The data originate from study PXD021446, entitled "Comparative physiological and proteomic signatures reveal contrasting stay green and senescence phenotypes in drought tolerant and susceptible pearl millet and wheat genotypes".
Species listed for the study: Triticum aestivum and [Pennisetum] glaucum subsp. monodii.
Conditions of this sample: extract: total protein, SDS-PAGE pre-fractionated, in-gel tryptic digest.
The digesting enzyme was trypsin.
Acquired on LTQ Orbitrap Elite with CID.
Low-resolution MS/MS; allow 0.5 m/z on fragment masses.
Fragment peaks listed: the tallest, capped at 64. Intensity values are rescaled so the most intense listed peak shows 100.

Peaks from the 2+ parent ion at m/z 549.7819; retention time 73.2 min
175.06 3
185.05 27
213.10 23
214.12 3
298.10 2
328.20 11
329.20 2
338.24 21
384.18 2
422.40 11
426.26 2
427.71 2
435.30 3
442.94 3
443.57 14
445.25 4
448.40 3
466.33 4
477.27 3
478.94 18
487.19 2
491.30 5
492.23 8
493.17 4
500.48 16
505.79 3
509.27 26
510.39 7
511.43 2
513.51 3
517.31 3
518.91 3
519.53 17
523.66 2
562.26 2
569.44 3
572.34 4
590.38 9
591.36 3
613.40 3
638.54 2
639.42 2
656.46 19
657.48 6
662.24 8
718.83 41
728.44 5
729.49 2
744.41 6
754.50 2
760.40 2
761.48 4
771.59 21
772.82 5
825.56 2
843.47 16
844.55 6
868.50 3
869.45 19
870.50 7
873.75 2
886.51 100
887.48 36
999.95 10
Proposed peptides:
1. VLDDFK[+43.0058]YR | 90%
Molecular formula: C50H75N13O15; Calculated monoisotopic mass: 1097.5506 Da; Error: -1.2 ppm; Backbone bonds with an ion: 7 of 7; Order taken from the database: none
Interpreted peaks: 175.06 is y1 | 185.05 is a2 | 213.10 is b2 | 328.20 is b3 | 338.24 is y2 | 500.48 is y7++ | 509.27 is y3 | 510.39 is y3 M+1 | 572.34 is b5-H2O | 590.38 is b5 | 591.36 is b5 M+1 | 639.42 is y4-NH3 | 656.46 is y4 | 657.48 is y4 M+1 | 744.41 is b6-NH3 | 754.50 is y5-NH3 | 761.48 is b6 | 771.59 is y5 | 868.50 is y6-H2O | 869.45 is y6-NH3 | 870.50 is y6-NH3 M+1 | 886.51 is y6 | 887.48 is y6 M+1